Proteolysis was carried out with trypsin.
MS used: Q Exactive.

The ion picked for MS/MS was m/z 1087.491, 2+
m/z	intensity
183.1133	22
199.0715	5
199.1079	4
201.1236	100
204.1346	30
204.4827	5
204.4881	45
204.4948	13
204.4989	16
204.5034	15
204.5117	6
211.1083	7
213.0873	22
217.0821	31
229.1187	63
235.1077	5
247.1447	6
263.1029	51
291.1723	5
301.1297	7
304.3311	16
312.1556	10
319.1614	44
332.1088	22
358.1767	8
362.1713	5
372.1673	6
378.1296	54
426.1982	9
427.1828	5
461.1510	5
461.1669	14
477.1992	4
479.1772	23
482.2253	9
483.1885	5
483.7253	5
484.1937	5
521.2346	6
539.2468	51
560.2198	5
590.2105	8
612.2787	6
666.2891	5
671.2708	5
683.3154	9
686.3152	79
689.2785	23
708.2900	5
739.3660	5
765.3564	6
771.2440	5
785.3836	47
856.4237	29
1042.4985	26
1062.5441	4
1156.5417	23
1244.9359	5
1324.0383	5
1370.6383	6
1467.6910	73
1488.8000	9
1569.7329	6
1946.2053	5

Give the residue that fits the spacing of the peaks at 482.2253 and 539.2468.
The step is 57.0215; glycine (G) has residue mass 57.0215 and matches it.

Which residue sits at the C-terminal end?
K, lysine.

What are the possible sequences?
#1 EVFDDTPDVNWAVFGYDGK: 99%

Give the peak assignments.
a2 = 201.1236 | y6 = 686.3152 | y13 = 1467.6910 | b2 = 229.1187 | internal-FDD = 378.1296 | y5 = 539.2468 | internal-FD = 263.1029 | y7 = 785.3836 | y3 = 319.1614 | internal-DT = 217.0821 | y2 = 204.1346 | y8 = 856.4237 | y9 = 1042.4985 | internal-FDDT = 479.1772 | y10 = 1156.5417 | b6-H2O = 689.2785 | internal-DDT = 332.1088 | internal-PD = 213.0873 | internal-PDV = 312.1556 | internal-PDVNWA = 683.3154 | y4 = 482.2253 | internal-PDVN = 426.1982 | b3-H2O = 358.1767 | b2-H2O = 211.1083 | internal-NW = 301.1297 | y5-H2O = 521.2346 | y12 = 1370.6383 | internal-VF = 247.1447 | internal-PDVNW = 612.2787 | internal-NWA = 372.1673 | internal-DT-H2O = 199.0715 | internal-FGYD = 483.1885 | internal-FD-CO = 235.1077 | internal-VFD = 362.1713 | internal-TP = 199.1079 | internal-VFDD = 477.1992

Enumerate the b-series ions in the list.
b2.

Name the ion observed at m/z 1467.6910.
The m/z 1467.6910 peak is y13, meaning the last 13 residues (PDVNWAVFGYDGK), charge 1+.

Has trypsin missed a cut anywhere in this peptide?
Zero.

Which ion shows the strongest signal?
That peak, m/z 201.1236, is a2: the first 2 residues (EV), charge 1+, minus CO.